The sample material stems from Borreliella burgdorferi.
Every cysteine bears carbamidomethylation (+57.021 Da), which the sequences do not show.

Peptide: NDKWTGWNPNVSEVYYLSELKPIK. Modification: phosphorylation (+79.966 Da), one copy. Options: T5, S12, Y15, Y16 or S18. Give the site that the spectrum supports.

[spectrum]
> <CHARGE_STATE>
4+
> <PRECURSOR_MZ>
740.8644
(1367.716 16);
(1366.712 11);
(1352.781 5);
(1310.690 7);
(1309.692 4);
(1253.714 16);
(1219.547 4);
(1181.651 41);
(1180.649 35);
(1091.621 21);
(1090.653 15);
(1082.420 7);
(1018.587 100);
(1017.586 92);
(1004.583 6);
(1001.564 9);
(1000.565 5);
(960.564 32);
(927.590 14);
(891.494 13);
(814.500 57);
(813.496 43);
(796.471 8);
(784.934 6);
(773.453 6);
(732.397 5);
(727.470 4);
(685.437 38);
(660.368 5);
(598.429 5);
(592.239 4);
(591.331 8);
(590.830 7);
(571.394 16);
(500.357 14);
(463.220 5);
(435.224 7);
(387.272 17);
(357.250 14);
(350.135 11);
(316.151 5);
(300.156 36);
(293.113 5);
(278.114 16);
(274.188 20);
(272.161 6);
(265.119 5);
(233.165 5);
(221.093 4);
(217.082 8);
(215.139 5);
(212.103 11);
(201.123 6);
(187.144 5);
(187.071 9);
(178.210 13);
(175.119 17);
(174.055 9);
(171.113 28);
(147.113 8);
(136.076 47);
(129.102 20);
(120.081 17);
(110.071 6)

y13^2 at 784.934, y15^2 at 891.494 and b8 at 1082.420 can be matched with the modification on T5, but not with it on S12. With the modification on T5 there is a fit to y15^2 at 891.494, b8 at 1082.420 and y10 at 1253.714; with it on Y15 there is not. The signal assigned to y15^2 at 891.494, y9 at 1090.653 and y10 at 1253.714 is compatible with T5 and not with Y16. Result: site T5, NDKWT[Phospho]GWNPNVSEVYYLSELKPIK.

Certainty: secure, 98%
Ions assigned: 129.102 is y1-H2O; 136.076 is imm Y; 147.113 is y1; 316.151 is internal-VSE; 357.250 is y3; 598.429 is y5; 727.470 is y6; 784.934 is y13^2; 814.500 is y7; 891.494 is y15^2; 927.590 is y8; 1082.420 is b8; 1090.653 is y9; 1253.714 is y10; 1352.781 is y11